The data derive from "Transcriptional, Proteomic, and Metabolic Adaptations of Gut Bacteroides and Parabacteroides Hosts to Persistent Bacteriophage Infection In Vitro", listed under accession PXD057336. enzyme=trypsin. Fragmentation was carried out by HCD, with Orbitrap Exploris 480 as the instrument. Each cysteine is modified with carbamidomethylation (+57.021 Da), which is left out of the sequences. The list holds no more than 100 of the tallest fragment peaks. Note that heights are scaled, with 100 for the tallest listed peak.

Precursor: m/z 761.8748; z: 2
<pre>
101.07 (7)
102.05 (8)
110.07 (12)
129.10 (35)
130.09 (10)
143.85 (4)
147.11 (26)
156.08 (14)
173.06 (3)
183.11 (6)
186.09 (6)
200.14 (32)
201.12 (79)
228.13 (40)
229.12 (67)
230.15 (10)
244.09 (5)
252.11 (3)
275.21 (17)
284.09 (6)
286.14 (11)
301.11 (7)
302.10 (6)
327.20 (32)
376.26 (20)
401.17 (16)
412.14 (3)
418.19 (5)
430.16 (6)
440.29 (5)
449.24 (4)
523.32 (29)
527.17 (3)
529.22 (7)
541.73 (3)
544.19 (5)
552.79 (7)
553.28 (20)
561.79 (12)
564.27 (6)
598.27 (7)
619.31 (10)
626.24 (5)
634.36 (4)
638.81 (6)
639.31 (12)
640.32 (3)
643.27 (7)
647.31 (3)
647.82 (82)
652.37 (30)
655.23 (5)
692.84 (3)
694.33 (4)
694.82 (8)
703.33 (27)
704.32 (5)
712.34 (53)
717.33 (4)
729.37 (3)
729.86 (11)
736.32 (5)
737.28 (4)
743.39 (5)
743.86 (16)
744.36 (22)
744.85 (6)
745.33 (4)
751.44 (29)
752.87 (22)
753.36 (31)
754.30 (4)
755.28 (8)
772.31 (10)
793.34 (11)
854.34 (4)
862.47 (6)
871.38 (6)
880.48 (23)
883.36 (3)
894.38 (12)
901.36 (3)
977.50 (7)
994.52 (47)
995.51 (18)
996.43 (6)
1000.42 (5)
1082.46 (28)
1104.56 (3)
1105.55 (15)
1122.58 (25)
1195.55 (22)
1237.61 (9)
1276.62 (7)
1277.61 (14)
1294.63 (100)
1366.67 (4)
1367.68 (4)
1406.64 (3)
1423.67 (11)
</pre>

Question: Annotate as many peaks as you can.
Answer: y1 +K = 147.11 | y2 +K = 275.21 | y3 +T = 376.26 | y4 +F = 523.32 | y5 +E = 652.37 | y6 +V = 751.44 | y7 +E = 880.48 | y8 +N = 994.52 | y9 +Q = 1122.58 | y9 2+ = 561.79 | y10 +D = 1237.61 | y10 2+ = 619.31 | y11 +G = 1294.63 | y11 2+ = 647.82 | y12 +E = 1423.67 | y12 2+ = 712.34 | b2 +VE = 229.12 | b3 +G = 286.14 | b4 +D = 401.17 | b5 +Q = 529.22 | b6 +N = 643.27 | b7 +E = 772.31 | b8 +V = 871.38 | b9 +E = 1000.42 | y1-H2O = 129.10 | y1-NH3 = 130.09 | y5-H2O = 634.36 | y7-H2O = 862.47 | y8-NH3 = 977.50 | y9-H2O = 1104.56 | y9-NH3 = 1105.55 | y9-H2O 2+ = 552.79 | y9-NH3 2+ = 553.28 | y11-H2O = 1276.62 | y11-NH3 = 1277.61 | y11-H2O 2+ = 638.81 | y11-NH3 2+ = 639.31 | y12-NH3 = 1406.64 | y12-H2O 2+ = 703.33 | b6-NH3 = 626.24 | b7-H2O = 754.30 | b7-NH3 = 755.28 | a2 = 201.12 | parent-H2O 2+ = 752.87 | parent-NH3 2+ = 753.36 | int. GD = 173.06 | int. TK = 230.15 | int. DQ = 244.09 | int. EGD-H2O = 284.09 | int. GDQ = 301.11 | int. EGD = 302.10 | int. EGDQ = 430.16 | Imm-Q = 101.07 | Imm-E = 102.05

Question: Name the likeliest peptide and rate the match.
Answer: VEGDQNEVEFTKK
Posterior probability: 0.99

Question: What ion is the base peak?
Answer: mz=1294.63; ion=y11; description=the last 11 residues (GDQNEVEFTKK), charge 1+